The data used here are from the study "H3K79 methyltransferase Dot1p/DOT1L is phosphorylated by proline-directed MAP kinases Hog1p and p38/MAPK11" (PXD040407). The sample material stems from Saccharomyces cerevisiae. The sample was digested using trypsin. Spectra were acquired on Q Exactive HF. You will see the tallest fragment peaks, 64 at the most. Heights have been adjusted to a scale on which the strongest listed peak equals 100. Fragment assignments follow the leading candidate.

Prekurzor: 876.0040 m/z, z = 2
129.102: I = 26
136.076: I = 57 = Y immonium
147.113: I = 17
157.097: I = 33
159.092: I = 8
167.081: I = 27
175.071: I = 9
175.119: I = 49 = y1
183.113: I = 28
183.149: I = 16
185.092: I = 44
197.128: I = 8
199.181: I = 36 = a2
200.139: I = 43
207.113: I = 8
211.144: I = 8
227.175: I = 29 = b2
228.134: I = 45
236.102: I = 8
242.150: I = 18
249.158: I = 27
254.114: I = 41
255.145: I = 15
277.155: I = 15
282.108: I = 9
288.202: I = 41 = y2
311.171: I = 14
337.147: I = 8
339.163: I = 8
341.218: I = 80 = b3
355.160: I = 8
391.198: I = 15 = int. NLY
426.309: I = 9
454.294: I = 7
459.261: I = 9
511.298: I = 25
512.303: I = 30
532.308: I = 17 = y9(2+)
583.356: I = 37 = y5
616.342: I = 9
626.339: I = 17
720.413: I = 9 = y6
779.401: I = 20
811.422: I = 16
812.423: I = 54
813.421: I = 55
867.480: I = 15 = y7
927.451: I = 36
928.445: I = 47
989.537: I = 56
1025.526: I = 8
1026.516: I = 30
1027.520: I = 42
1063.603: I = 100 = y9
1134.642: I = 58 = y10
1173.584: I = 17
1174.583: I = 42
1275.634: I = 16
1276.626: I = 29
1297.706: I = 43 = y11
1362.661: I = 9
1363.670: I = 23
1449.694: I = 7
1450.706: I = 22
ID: LLNLYAPVFHPTPLR
Confidence: 0.99
Could also be: none in contention
PTMs: none; Elemental formula: C85H131N21O19; Calculated monoisotopic mass: 1749.9930 Da; Share of listed intensity explained: 34%; Bonds covered: 10 of 14; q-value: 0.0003; Precursor neutral mass: 1749.993 Da; Residues the ladder does not order: P7-V8, P11-P13